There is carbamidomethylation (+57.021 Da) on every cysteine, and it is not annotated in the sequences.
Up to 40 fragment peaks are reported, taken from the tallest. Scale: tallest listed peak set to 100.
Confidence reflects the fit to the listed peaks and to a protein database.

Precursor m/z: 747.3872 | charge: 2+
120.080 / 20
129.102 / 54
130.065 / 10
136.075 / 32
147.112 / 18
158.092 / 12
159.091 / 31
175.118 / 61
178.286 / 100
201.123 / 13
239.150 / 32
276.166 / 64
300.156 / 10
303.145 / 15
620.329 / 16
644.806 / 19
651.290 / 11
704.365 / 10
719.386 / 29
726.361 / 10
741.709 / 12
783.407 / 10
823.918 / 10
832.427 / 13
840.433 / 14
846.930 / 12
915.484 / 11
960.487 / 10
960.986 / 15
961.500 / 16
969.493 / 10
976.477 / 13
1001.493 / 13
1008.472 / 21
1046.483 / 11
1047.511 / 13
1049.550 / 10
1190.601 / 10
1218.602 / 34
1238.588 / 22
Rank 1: VRFMQQWLETR [almost certain]
Modifications: none
Mass error: -0.7 ppm
Bonds covered: 7 of 10
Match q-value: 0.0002
Protein: Acylphosphatase-1 (Acyp1, P56376)
Neutral mass: 1492.760 Da
Residues whose order the peaks leave open: V1-R2, F3-M4, L8-E9
Assignments: 175.118 -> y1, 276.166 -> y2, 704.365 -> y5, 832.427 -> y6, 960.487 -> y7, 1238.588 -> y9, 976.477 -> b7, 1218.602 -> b9, 158.092 -> y1-NH3, 239.150 -> b2-NH3, 1190.601 -> a9, 120.080 -> imm. F, 159.091 -> imm. W

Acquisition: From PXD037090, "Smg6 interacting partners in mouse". Sample from Mus musculus. Conditions of this sample: material: chromatoid body from testis; genotype: control (Smg6 floxed, Ngn3-Cre negative); extract: DDX4 immunoprecipitation (chromatoid body isolation). Digestion enzyme: trypsin. Data were collected with HCD fragmentation on LTQ Orbitrap Elite.